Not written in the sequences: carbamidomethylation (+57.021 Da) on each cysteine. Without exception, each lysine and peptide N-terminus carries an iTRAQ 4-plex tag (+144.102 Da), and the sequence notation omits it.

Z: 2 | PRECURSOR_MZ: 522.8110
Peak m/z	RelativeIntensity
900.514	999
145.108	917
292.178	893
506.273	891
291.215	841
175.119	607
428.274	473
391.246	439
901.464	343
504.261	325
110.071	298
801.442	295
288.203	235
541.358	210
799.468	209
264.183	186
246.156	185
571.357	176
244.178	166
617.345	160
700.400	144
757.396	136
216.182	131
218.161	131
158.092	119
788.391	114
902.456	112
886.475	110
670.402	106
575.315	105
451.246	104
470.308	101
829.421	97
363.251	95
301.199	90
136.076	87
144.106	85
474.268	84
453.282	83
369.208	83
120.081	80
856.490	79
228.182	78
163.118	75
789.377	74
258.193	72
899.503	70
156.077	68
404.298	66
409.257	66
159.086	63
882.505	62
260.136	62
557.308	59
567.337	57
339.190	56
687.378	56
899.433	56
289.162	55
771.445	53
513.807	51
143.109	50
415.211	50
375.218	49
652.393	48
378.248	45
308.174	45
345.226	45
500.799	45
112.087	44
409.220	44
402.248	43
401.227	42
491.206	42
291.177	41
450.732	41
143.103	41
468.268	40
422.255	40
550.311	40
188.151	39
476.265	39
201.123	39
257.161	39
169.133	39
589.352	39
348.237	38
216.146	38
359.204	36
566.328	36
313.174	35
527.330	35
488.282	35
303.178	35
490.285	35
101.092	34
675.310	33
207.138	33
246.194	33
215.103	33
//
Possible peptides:
1) TVETPVVR (confidence 0.99)
Modifications: only the fixed ones
Molecular formula: C43[13C]3H81N12[15N]O14
Precursor mass error: -2.1 ppm
Explained intensity: 23%
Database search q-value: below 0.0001
Matched peaks: 112.087 -> immonium R-17, 145.108 -> whole tag, 158.092 -> y1-17, 175.119 -> y1, 218.161 -> a1, 246.156 -> b1, 257.161 -> y2-17, 345.226 -> b2, 453.282 -> y4-17, 470.308 -> y4, 474.268 -> b3, 513.807 -> precursor-18^2+, 557.308 -> b4-18, 571.357 -> y5, 575.315 -> b4, 700.400 -> y6, 771.445 -> b6, 799.468 -> y7

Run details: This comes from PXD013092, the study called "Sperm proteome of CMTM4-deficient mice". Organism(s): Mus musculus. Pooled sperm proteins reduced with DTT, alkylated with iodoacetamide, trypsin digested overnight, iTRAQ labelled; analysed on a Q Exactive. Conditions of this sample: material: sperm; itraq mix: Cmtm4 knockout and wild type. enzyme=trypsin. The instrument in this experiment was Q Exactive.